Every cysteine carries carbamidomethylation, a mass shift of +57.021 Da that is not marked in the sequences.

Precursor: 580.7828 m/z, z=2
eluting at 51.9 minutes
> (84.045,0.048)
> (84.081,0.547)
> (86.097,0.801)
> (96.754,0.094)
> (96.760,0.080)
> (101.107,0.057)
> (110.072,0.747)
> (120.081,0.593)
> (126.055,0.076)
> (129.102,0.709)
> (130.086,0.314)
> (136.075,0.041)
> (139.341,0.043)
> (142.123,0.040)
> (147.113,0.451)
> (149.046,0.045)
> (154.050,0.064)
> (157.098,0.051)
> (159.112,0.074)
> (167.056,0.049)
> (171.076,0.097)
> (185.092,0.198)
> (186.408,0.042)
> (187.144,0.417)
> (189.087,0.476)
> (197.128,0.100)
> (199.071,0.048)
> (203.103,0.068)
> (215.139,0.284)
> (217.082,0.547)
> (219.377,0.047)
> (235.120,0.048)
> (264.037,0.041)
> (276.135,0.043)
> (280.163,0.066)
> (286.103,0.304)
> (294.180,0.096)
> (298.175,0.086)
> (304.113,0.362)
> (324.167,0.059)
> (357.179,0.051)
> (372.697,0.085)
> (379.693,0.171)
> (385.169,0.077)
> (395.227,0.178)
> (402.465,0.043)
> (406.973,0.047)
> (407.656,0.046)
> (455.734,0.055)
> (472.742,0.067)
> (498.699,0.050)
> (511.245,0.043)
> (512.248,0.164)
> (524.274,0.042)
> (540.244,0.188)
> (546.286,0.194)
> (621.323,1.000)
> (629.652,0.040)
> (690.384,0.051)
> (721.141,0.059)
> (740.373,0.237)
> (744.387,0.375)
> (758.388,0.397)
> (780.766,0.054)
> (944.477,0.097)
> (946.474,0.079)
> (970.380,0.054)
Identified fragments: 147.11: y1 +K | 294.18: y2 +F | 395.23: y3 +T | 524.27: y4 +E | 621.32: y5 +P | 758.39: y6 +H | 379.69: y6++ | 944.48: y8 +SV | 472.74: y8++ | 217.08: b2 +SE | 304.11: b3 +S | 540.24: b5 +VH | 129.10: y1-H2O | 130.09: y1-NH3 | 740.37: y6-H2O | 199.07: b2-H2O | 286.10: b3-H2O | 385.17: b4-H2O | 189.09: a2 | 512.25: a5 | 235.12: internal HP | 324.17: internal SVH | 84.05: Imm-E-H2O | 84.08: Imm-K-NH3 | 101.11: Imm-K | 110.07: Imm-H | 120.08: Imm-F
Putative peptide: SESVHPETFK
Certainty: 0.99
Molecular formula: C51H77N13O18; Calculated mass: 1159.5510 Da; Error: +0.1 ppm; Intensity explained: 65%; Bond coverage: 8 of 9; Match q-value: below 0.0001; Neutral mass: 1159.551 Da; Order not shown by the fragments: S1-E2

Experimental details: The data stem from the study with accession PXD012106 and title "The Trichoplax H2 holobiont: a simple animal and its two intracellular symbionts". The sample originates from Trichoplax sp. H2. Sample details: material: whole animals. Enzymatic digestion was performed using trypsin. Mass spectrometer Q Exactive, fragmentation HCD.